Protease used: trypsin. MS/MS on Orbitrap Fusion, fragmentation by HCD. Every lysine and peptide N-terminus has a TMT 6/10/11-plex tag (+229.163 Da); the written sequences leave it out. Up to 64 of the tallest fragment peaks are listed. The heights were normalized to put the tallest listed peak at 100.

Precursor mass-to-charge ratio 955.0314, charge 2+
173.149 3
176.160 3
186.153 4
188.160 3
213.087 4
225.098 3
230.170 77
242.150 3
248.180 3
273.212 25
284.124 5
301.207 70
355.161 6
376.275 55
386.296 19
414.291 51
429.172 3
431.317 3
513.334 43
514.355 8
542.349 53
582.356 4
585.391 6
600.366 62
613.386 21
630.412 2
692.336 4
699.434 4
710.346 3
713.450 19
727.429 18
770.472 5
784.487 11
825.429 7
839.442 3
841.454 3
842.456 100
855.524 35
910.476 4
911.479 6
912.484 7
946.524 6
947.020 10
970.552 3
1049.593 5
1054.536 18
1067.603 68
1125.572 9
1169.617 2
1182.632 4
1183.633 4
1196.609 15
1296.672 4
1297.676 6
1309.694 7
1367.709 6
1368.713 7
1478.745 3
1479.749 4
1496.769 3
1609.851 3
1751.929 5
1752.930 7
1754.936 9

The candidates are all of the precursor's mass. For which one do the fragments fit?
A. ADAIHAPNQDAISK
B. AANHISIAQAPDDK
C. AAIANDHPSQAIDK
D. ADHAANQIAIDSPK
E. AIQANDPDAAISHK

E: AIQANDPDAAISHK. Matched fragment ions of the b and y series: 4 for A, 2 for B, 2 for C, 2 for D and 21 for E.

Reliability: 0.99
Matched peaks: internal DP 213.087; internal SH 225.098; tag ion 230.170; internal IQ 242.150; a1 273.212; internal PDA 284.124; b1 301.207; internal PDAA 355.161; y1 376.275; a2 386.296; b2 414.291; internal QAND 429.172; y2 513.334; a3 514.355; b3 542.349; y3-18 582.356; a4 585.391; y3 600.366; b4 613.386; a5 699.434; y4 713.450; b5 727.429; y5 784.487; b6-17 825.429; b6 842.456; y6 855.524; p-17^2 946.524; p-17^2 13C 947.020; y7 970.552; y8-18 1049.593; b8 1054.536; y8 1067.603; b9 1125.572; y9 1182.632; y9 13C 1183.633; b10 1196.609; y10 1296.672; y10 13C 1297.676; b11 1309.694; y11 1367.709; y11 13C 1368.713; y12-17 1478.745; y12-17 13C 1479.749